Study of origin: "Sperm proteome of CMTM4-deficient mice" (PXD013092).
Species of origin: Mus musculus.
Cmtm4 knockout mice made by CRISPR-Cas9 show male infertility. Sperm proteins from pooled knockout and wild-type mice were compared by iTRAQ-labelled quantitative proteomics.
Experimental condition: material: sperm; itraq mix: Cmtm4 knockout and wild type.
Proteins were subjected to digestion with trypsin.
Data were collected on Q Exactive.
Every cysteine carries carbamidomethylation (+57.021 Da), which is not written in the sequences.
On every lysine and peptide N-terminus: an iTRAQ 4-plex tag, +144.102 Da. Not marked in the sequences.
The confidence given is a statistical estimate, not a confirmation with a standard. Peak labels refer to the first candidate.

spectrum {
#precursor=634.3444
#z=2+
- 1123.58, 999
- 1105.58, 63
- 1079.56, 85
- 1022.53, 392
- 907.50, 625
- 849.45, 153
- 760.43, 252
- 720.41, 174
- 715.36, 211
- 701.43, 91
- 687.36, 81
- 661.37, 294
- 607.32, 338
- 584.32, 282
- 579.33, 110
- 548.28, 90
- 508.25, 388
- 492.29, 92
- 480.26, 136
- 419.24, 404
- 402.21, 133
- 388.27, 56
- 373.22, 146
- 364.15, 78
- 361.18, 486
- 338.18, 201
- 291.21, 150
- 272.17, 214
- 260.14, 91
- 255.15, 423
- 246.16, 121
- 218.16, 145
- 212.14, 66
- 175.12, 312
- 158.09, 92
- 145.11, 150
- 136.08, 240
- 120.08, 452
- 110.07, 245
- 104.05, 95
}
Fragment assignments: Imm-F (120.08), tag ion (145.11), y1-NH3+ (158.09), y1+ (175.12), a1+ (218.16), b1+ (246.16), y2-NH3+ (255.15), y2+ (272.17), b2+ (361.18), y3-NH3+ (402.21), y3+ (419.24), a3+ (480.26), b3+ (508.25), y4+ (548.28), a4+ (579.33), b4+ (607.32), y5+ (661.37), b5+ (720.41), y6+ (760.43), b6+ (849.45), y7+ (907.50), y8+ (1022.53)
Best hit: TDFVLEFPR
Posterior probability: 0.99
Chemical formula: C57[13C]3H90N13[15N]O16
Calculated mass: 1266.6730 Da
Precursor mass error: +1.0 ppm
Backbone bonds with an ion: 8 of 8
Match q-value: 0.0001